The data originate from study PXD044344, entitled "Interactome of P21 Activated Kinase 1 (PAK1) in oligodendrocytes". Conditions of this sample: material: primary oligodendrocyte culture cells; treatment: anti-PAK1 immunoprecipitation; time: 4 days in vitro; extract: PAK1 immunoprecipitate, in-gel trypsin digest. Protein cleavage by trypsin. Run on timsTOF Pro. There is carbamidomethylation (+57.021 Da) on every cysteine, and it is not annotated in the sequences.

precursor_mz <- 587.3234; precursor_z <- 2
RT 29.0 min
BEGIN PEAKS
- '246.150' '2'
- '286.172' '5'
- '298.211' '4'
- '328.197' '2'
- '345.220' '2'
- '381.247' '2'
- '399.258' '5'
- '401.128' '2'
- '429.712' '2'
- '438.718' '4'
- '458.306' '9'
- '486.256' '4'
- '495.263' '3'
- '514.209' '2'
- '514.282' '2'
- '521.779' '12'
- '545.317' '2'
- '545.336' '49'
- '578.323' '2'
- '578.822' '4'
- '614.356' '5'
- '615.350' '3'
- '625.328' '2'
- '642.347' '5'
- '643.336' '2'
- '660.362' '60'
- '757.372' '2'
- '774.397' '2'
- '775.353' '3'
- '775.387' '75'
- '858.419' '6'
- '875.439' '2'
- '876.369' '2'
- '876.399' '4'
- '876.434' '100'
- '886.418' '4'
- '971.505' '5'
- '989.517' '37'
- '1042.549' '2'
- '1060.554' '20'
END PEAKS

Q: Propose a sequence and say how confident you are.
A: IALTDN[+0.9840]SLVAR
Assignment confidence: 99%

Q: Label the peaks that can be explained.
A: 286.172 int. ALT, 298.211 b(3), 328.197 y(3)-NH3, 345.220 y(3), 381.247 b(4)-H2O, 399.258 b(4), 429.712 y(8)-H2O(2+), 438.718 y(8)(2+), 458.306 y(4), 486.256 y(9)-H2O(2+), 495.263 y(9)(2+), 514.282 b(5), 521.779 y(10)-H2O(2+), 545.336 y(5), 578.323 p-H2O(2+), 642.347 y(6)-H2O, 643.336 y(6)-NH3, 660.362 y(6), 757.372 y(7)-H2O, 775.387 y(7), 858.419 y(8)-H2O, 876.434 y(8), 971.505 y(9)-H2O, 989.517 y(9), 1042.549 y(10)-H2O, 1060.554 y(10)